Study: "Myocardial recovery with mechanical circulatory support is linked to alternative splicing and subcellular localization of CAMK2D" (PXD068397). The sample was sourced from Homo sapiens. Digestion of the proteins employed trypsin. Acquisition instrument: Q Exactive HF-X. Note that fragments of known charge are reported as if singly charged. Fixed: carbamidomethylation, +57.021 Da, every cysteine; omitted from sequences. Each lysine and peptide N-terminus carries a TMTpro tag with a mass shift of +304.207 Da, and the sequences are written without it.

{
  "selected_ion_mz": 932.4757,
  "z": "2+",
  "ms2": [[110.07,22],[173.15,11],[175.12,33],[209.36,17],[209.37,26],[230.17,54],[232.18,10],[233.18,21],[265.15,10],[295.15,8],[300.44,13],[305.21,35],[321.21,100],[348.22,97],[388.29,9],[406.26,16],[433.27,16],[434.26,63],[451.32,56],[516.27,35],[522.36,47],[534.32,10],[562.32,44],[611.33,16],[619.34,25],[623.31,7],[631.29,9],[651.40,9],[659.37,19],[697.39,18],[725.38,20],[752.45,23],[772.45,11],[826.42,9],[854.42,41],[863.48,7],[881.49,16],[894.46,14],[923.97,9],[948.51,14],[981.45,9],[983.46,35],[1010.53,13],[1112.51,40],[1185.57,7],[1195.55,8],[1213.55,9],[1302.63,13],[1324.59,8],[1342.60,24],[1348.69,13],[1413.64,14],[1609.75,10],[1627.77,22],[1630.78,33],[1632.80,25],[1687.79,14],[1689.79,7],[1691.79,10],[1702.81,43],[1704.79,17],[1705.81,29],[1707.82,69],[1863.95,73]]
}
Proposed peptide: EQYEEETEAK
Match probability: 0.99
Competing matches: none
Calculated mass: 1862.9395 Da | Error: -1.4 ppm | Backbone bonds with an ion: 9 of 9 | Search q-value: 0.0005 | Observed mass: 1862.937 Da | Stretches of unproven order: none
Fragment annotation: [(451.32, "y1"), (522.36, "y2"), (651.40, "y3"), (752.45, "y4"), (881.49, "y5"), (1010.53, "y6"), (1302.63, "y8"), (434.26, "b1"), (562.32, "b2"), (725.38, "b3"), (854.42, "b4"), (983.46, "b5"), (1112.51, "b6"), (1213.55, "b7"), (1342.60, "b8"), (1413.64, "b9"), (863.48, "y5-18"), (1195.55, "b7-18"), (1324.59, "b8-18"), (406.26, "a1"), (534.32, "a2"), (697.39, "a3"), (826.42, "a4"), (923.97, "prec-17^2+"), (1863.95, "prec"), (305.21, "intact tag")]